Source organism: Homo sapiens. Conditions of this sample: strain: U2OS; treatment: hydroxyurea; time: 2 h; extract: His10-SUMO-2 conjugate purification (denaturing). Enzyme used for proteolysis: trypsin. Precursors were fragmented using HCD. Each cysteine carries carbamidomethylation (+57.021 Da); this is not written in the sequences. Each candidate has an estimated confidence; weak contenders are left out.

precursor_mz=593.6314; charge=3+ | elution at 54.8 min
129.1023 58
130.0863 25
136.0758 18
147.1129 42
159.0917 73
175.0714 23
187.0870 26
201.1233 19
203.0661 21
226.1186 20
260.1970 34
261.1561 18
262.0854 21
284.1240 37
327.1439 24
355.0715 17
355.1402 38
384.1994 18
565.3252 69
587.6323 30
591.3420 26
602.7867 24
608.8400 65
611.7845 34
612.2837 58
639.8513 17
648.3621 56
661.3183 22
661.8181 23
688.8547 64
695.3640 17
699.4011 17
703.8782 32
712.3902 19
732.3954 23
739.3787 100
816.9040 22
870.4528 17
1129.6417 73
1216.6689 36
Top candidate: DSVTCSPGMVRLSELK
Probability: 0.90
Modifications: only the fixed ones
Elemental formula: C73H127N21O26S2
Calculated monoisotopic mass: 1777.8703 Da
Precursor error: +1.2 ppm
Bonds covered: 7 of 15
Protein's organism: Homo sapiens
Precursor neutral mass: 1777.872 Da
Residues the ladder does not order: D1-S2, P7-E14
Annotation:
mz,ion
147.11,y1
260.20,y2
1129.64,y10
565.33,y10++
1216.67,y11
608.84,y11++
688.85,y12++
739.38,y13++
203.07,b2
129.10,y1-H2O
130.09,y1-NH3
284.12,b3-H2O
175.07,a2
587.63,precursor-H2O+++
201.12,int. VT
262.09,int. TC